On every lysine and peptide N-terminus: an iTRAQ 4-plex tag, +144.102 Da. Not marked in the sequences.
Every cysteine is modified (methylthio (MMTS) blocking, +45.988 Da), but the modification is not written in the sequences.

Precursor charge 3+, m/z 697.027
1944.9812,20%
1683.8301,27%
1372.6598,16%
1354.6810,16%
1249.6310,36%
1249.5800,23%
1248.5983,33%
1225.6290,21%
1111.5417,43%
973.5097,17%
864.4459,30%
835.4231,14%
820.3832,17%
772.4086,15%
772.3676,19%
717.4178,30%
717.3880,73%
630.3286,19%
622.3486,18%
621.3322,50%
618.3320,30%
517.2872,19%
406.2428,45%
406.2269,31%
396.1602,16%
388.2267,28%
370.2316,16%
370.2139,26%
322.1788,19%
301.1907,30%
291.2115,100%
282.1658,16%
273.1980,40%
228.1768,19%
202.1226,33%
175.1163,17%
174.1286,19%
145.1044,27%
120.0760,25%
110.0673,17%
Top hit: GVSFTIDCSKPVDDK [90%]
Modified residues: only the fixed ones; Calculated mass: 2088.0597 Da; Explained intensity: 42%; Cleavages seen: 5 of 14; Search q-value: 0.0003; Observed mass: 2088.059 Da
Ion assignments:
a2: 273.1980
y1: 291.2115
b3-H2O: 370.2139
b3: 388.2267
y2: 406.2428
b4-H2O: 517.2872
b5-H2O: 618.3320
y5: 717.3880
b7: 864.4459
y8: 1225.6290
b10-H2O: 1354.6810
b10: 1372.6598
b13: 1683.8301

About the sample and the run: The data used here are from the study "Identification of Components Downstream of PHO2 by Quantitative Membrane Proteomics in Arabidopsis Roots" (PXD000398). The sample material stems from Arabidopsis thaliana. Proteins were digested with trypsin. Instrument for these spectra: TripleTOF 5600.